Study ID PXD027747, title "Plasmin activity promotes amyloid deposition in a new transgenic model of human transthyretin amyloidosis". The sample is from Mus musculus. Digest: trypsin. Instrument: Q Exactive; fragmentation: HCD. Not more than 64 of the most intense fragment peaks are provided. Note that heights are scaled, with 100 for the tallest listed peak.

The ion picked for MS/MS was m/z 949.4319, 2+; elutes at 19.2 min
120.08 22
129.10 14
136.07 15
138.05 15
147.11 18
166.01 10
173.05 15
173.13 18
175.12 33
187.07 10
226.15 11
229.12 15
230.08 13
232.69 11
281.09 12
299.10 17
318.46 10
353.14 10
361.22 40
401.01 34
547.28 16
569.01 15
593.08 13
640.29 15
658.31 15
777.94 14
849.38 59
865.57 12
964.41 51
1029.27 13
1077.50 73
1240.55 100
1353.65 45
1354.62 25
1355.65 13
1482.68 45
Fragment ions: 136.07 (Imm-Y), 173.05 (b2), 175.12 (y1), 187.07 (int(AD)), 229.12 (int(VE)), 230.08 (b3), 299.10 (b4-18), 361.22 (y3), 547.28 (y5), 640.29 (b7-18), 849.38 (y8), 964.41 (y9), 1077.50 (y10), 1240.55 (y11), 1353.65 (y12), 1482.68 (y13)
Candidate sequences:
* GDGSVELYLDCAQADSVR (prob. 99%)
Formula: C78H124N22O31S
Precursor error: -1.6 ppm
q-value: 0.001
Organism: Mus musculus